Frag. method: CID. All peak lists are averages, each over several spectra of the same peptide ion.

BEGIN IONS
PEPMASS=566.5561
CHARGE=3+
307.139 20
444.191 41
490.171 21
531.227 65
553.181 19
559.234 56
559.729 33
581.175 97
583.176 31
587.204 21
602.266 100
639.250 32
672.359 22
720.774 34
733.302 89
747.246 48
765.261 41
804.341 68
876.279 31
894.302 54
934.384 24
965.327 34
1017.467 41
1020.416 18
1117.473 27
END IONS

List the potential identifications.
{"C[+57.0215]PYC[+57.0215]PSEAMASHC[+57.0215]K": "99%"}

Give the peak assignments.
307.139  y2
444.191  y3
531.227  y4
602.266  y5
733.302  y6
804.341  y7
1020.416  y9
1117.473  y10
559.234  y10(2+)
639.250  y11(2+)
720.774  y12(2+)
581.175  b4
765.261  b6
894.302  b7
965.327  b8
747.246  b6-18
876.279  b7-18
553.181  a4
559.729  y10(2+) 13C